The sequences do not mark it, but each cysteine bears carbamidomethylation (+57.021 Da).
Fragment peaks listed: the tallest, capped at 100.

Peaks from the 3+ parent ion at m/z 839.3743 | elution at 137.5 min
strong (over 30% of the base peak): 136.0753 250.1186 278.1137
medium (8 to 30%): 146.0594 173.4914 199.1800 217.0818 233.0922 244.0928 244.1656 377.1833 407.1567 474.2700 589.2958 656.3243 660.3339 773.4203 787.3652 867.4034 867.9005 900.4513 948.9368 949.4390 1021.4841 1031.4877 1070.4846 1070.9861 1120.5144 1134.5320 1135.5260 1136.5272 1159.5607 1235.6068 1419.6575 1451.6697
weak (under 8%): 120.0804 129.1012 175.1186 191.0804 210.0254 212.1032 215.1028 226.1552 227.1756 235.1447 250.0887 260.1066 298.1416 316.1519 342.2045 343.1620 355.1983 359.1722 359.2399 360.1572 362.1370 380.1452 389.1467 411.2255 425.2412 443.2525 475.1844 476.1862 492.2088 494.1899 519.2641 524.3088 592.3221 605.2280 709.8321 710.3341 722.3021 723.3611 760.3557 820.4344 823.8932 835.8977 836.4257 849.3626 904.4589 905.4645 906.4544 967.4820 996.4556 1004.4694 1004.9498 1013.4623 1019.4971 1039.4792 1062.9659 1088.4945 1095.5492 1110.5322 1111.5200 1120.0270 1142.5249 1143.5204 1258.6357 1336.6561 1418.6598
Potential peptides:
1. NYVDQYSEVCVQMLMHM(ox)QPK | secure
PTMs: oxidation on M17; Formula: C107H166N28O34S4; Matched intensity: 52%; Protein: Prosaposin (Psap, Q8BFQ1); Location: 242-261; Species: Mus musculus; Stretches of unproven order: N1-Y2, E8-V9, M17-Q18, P19-K20
Matched peaks: 136.08 (Imm-Y) | 226.16 (y2-H2O) | 244.17 (y2) | 250.12 (a2) | 260.11 (b2-H2O) | 278.11 (b2) | 298.14 (internal-SEV-H2O) | 316.15 (internal-SEV) | 343.16 (internal-VDQ) | 355.20 (y3-NH3) | 359.17 (b3-H2O) | 360.16 (b3-NH3) | 377.18 (b3) | 407.16 (internal-DQY) | 475.18 (b4-NH3) | 476.19 (internal-SEVC) | 492.21 (b4) | 494.19 (internal-DQYS) | 519.26 (y4) | 592.32 (y5-CH4SO) | 656.32 (y5) | 709.83 (y11++) | 710.33 (y11++ isotope) | 787.37 (y6) | 823.89 (y13++) | 867.40 (y14++) | 867.90 (y14++ isotope) | 900.45 (y7) | 948.94 (y15++) | 949.44 (y15++ isotope) | 1004.47 (y16-NH3++) | 1031.49 (y8) | 1070.48 (y17++) | 1070.99 (y17++ isotope) | 1095.55 (y9-CH4SO) | 1111.52 (y18-NH3++) | 1120.03 (y18++) | 1142.52 (y9-NH3) | 1143.52 (y9-NH3 isotope) | 1159.56 (y9) | 1258.64 (y10) | 1418.66 (y11) | 1419.66 (y11 isotope)

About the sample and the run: organism=Mus musculus. Protease used: trypsin. The instrument was Orbitrap Fusion Lumos, and the fragmentation method was HCD.